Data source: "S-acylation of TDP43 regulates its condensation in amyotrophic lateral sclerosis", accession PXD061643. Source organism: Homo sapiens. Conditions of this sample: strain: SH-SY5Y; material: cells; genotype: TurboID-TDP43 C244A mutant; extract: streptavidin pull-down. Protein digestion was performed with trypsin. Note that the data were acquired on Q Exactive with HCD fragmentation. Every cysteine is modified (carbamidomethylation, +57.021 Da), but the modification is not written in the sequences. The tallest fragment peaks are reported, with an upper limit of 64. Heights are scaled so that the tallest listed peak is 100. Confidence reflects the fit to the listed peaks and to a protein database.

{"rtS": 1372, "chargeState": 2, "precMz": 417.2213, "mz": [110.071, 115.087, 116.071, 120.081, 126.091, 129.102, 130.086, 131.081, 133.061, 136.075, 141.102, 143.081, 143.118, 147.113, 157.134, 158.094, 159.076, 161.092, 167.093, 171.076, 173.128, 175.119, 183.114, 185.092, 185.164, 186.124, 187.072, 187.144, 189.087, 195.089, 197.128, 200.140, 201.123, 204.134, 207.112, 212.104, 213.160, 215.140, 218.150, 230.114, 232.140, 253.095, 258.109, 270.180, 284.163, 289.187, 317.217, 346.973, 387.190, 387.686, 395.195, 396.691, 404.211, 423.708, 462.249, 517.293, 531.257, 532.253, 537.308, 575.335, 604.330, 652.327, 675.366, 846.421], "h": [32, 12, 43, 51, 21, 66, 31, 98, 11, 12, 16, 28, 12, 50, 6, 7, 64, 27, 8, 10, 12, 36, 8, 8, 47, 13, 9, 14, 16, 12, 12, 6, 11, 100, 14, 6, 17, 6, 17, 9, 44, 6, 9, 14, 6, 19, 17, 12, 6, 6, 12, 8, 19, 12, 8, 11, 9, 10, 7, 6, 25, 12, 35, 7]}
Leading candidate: SAASIDAAK
Confidence in the match: very high, 99%
Could also be: n/a
Mass error: -1.2 ppm | Bond coverage: 7 of 8 | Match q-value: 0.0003 | Source protein: Streptavidin (P22629) | Position in protein: 160-168 | Species: Streptomyces avidinii | Measured neutral mass: 832.428 Da
Labelled peaks: 147.113 (y1); 218.150 (y2); 289.187 (y3); 404.211 (y4); 517.293 (y5); 604.330 (y6); 675.366 (y7); 159.076 (b2); 230.114 (b3); 129.102 (y1-H2O); 130.086 (y1-NH3); 200.140 (y2-H2O); 201.123 (y2-NH3); 387.190 (y4-NH3); 212.104 (b3-H2O); 131.081 (a2); 258.109 (internal DAA)